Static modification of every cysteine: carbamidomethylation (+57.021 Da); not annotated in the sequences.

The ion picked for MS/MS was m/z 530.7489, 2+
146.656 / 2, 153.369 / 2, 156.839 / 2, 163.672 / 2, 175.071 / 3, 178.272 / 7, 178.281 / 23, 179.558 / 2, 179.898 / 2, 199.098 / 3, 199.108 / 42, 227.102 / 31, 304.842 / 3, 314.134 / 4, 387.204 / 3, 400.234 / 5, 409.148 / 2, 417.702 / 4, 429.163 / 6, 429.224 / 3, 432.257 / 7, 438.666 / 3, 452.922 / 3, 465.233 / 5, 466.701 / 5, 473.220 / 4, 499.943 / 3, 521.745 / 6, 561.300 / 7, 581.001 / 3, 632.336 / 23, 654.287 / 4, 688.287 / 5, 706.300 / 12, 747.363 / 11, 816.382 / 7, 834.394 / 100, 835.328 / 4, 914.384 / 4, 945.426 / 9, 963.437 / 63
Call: PESDAEREK
Confidence in the match: 99%
Modifications: none; Formula: C42H69N13O19; Precursor mass error: -0.0 ppm; Intensity explained: 74%; Bond coverage: 7 of 8; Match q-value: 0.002; Organism: Homo sapiens; Observed mass: 1059.483 Da; Cleavage: one end was not made by the enzyme; Residues the ladder does not order: R7-E8
Peak assignments: 199.108: a2; 227.102: b2; 314.134: b3; 417.702: y7(2+); 429.163: b4; 432.257: y3; 473.220: y8-18(2+); 521.745: p-18(2+); 561.300: y4; 632.336: y5; 747.363: y6; 816.382: y7-18; 834.394: y7; 914.384: b8; 945.426: y8-18; 963.437: y8

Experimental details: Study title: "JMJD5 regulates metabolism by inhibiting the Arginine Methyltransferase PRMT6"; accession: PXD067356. Species listed for the study: Homo sapiens and Mus musculus. Sample conditions: genotype: JMJD5 catalytically dead mutant. The sample was digested using trypsin. Fragmentation was carried out by HCD, with Orbitrap Fusion Lumos as the instrument.